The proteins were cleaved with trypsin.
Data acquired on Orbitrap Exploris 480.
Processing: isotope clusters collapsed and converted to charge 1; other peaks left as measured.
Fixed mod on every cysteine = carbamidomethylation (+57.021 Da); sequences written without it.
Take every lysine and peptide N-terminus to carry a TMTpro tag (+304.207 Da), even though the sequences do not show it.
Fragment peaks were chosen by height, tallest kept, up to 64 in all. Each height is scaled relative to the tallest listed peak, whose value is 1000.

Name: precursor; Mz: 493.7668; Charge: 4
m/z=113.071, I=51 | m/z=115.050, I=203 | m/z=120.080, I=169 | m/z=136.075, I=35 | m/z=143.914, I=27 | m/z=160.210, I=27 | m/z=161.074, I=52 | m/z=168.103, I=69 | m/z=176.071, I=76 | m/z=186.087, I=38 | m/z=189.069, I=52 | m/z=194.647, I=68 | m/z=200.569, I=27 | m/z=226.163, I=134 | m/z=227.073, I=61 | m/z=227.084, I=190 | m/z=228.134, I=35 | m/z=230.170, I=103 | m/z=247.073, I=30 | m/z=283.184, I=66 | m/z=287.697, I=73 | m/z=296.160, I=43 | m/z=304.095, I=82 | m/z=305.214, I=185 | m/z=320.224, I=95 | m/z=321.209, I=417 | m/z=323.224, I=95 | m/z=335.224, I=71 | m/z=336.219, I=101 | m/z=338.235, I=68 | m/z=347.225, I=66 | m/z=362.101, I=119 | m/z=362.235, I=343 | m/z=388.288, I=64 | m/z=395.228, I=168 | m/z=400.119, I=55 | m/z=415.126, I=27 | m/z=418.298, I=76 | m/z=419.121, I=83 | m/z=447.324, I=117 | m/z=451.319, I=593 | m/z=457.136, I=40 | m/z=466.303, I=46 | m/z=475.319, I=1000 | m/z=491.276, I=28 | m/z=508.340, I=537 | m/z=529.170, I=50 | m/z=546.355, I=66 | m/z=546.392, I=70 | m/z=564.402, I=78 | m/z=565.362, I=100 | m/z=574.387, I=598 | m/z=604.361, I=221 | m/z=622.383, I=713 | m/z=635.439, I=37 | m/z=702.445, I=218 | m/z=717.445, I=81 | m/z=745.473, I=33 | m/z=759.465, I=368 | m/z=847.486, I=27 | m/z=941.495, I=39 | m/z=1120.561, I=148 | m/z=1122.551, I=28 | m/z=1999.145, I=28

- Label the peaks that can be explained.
  451.319 -> y1; 226.163 -> y1(2+); 508.340 -> y2; 565.362 -> y3; 283.184 -> y3(2+); 622.383 -> y4; 362.235 -> b1; 475.319 -> b2; 574.387 -> b3; 702.445 -> b4; 759.465 -> b5; 1120.561 -> b8; 447.324 -> a2; 546.392 -> a3; 115.050 -> internal GG; 161.074 -> internal GM-CO; 186.087 -> internal QG; 189.069 -> internal GM; 228.134 -> internal VQ; 247.073 -> internal MD; 304.095 -> internal GMD; 362.101 -> internal MDD; 419.121 -> internal GMDD; 305.214 -> tag ion

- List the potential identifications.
  GIVQGMDDMVGGGK
Est. probability: 0.99

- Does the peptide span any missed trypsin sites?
  No missed sites.

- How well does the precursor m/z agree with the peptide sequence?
  The error is -1.7 ppm, given a calculated m/z of 493.7676.